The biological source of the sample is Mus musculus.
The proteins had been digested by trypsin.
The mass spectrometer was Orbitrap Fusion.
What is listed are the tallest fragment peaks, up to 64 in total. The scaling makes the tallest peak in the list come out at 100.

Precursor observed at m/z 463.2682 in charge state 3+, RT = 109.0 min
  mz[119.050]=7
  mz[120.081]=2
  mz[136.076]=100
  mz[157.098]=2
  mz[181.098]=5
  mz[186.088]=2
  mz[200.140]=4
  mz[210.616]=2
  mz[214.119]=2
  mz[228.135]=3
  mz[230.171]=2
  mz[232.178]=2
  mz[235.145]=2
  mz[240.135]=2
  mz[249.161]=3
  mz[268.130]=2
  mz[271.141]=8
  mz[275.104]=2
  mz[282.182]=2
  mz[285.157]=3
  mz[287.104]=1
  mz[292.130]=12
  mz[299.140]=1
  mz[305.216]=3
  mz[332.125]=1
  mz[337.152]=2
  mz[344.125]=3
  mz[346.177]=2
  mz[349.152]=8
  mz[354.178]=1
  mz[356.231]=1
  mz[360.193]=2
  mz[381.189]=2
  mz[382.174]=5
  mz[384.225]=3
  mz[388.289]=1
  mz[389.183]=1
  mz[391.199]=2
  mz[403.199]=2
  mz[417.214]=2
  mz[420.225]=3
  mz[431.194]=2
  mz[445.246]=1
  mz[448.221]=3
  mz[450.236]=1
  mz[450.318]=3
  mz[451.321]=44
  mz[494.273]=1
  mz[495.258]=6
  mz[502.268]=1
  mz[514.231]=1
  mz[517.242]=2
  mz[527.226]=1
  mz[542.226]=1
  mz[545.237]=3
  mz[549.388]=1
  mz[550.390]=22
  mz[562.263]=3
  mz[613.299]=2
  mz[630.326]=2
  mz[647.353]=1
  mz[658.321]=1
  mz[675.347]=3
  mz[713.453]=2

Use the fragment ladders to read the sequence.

The precursor ion at m/z 463.2682 carries charge 3+, so its neutral mass is 1386.783 Da.

Reading the y ions from the C-terminus, with water plus a proton (19.018) as the start:
y1 451.321: +432.303 = K(+304.21)
y2 550.390: +99.069 = V
y3 713.453: +163.063 = Y
Delta mass, final y ion to intact peptide (MH+): 674.34 = a stretch that the mass alone does not identify

b series from the N-terminal end, starting value H+ (1.007):
b2 292.130: +291.123 = a gap, perhaps Q + Y
b3 349.152: +57.022 = G
b4 448.221: +99.069 = V
b5 562.263: +114.042 = N
b6 675.347: +113.084 = L/I
Remainder from the last b ion to MH+ minus water: 694.43 = a stretch that the mass alone does not identify

These steps get as far as (291.123 Da)GVNLYVK[TMTpro], leaving the gaps open. Any L could be I.

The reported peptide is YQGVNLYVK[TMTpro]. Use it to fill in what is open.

The gap of 291.123 is YQ, calculated 291.122.
Its calculated mass is 1386.783 Da, and the precursor gives 1386.783.

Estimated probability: 99%
Peak annotations: 136.076 immonium Y, 451.321 y1+, 550.390 y2+, 292.130 b2+, 349.152 b3+, 271.141 internal GVN, 200.140 internal NL-CO, 420.225 a4+, 384.225 internal GVNL, 562.263 b5+, 675.347 b6+, 285.157 internal QGV, 448.221 b4+, 305.216 tag ion, 228.135 internal NL, 545.237 b5-NH3+, 391.199 internal NLY, 186.088 internal QG, 214.119 internal VN, 275.104 b2-NH3+, 431.194 b4-NH3+, 157.098 internal GV, 713.453 y3+, 332.125 b3-NH3+, 658.321 b6-NH3+, 647.353 a6+